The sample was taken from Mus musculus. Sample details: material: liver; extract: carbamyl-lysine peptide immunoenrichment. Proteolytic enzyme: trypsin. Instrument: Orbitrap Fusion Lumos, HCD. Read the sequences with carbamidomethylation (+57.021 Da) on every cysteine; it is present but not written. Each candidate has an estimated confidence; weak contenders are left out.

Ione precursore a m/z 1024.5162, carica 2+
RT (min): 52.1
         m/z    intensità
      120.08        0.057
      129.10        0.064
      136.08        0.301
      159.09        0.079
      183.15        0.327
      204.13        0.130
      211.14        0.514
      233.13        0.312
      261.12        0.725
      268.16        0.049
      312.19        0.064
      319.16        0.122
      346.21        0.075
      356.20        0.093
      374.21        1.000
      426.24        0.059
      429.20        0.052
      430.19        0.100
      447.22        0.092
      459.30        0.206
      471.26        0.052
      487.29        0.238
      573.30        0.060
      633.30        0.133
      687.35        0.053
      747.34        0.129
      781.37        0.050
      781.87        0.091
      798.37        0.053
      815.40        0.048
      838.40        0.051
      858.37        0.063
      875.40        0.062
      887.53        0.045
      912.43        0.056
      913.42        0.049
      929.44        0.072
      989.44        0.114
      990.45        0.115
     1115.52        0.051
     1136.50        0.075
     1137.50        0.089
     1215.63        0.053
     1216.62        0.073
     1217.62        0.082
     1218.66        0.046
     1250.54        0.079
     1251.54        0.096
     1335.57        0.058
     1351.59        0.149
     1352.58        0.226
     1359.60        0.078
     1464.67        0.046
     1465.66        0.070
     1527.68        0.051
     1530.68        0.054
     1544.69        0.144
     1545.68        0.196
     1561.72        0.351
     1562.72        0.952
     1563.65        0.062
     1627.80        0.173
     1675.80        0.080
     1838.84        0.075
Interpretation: IPYLPITNFNQNWQDGK (confidence 99%)
Modifications: none
Molecular formula: C95H138N24O27
Bond coverage: 14 of 16
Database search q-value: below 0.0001
Protein: Filamin-B (Flnb, Q80X90)
Location: 153-169
Residues the ladder does not order: I1-P2, G16-K17
Fragment ions: {"F immonium": 120.08, "y1-18": 129.10, "Y immonium": 136.08, "W immonium": 159.09, "a2": 183.15, "y2": 204.13, "b2": 211.14, "internal PY-28": 233.13, "internal PY": 261.12, "internal PIT": 312.19, "y3": 319.16, "a3": 346.21, "b3-18": 356.20, "b3": 374.21, "y4-18": 429.20, "y4-17": 430.19, "y4": 447.22, "a4": 459.30, "internal PYLP": 471.26, "b4": 487.29, "y5": 633.30, "internal PITNFN": 687.35, "y6": 747.34, "y13(2+)": 781.37, "y13(2+) M+1": 781.87, "y7-17": 858.37, "y7": 875.40, "y8": 989.44, "y8 M+1": 990.45, "y9": 1136.50, "y9 M+1": 1137.50, "y10": 1250.54, "y10 M+1": 1251.54, "y11": 1351.59, "y11 M+1": 1352.58, "y12": 1464.67, "y13-17": 1544.69, "y13-17 M+1": 1545.68, "y13": 1561.72}